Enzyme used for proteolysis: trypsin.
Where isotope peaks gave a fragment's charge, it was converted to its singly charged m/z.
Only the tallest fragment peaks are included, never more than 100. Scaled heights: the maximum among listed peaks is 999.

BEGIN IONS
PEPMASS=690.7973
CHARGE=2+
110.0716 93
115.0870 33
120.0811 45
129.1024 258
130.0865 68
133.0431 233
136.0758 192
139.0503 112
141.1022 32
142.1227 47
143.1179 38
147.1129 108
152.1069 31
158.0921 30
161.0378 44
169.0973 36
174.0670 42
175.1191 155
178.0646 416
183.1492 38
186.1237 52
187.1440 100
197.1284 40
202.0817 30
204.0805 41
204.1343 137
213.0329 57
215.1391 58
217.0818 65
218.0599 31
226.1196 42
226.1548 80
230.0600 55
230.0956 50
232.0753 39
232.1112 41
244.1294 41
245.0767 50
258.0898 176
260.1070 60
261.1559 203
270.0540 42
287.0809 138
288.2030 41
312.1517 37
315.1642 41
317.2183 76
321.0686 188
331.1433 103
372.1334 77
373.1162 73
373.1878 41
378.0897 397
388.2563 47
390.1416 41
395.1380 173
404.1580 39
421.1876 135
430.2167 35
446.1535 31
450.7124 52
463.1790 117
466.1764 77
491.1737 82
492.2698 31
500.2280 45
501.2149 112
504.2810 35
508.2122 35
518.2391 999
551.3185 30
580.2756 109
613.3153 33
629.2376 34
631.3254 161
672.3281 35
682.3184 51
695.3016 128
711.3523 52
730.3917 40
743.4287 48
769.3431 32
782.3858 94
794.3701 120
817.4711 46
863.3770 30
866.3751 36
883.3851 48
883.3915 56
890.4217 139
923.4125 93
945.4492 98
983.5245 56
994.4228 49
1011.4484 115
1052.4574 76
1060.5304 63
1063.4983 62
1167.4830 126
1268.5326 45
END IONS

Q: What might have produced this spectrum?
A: C(cam)C(cam)GIC(cam)VLPC(cam)NK (99%)

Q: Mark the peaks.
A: y4 at 518.2391; b3 at 378.0897; y1-H2O at 129.1024; a1 at 133.0431; y2 at 261.1559; b2 at 321.0686; y5 at 631.3254; y7 at 890.4217; y3 at 421.1876; a4 at 463.1790; y4-NH3 at 501.2149; y1 at 147.1129; int. C(cam)GI at 331.1433; b4 at 491.1737; int. PC(cam)N at 372.1334; y1-NH3 at 130.0865; y9 at 1060.5304; y4-H2O at 500.2280; y2-NH3 at 244.1294; int. IC(cam)V at 373.1878; y6 at 730.3917; y3-NH3 at 404.1580

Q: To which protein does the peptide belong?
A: Synaptosomal-associated protein (LOC118275813, A0A9R0DE45, Spodoptera frugiperda), residues 90 to 100 (shared; other genes: 2).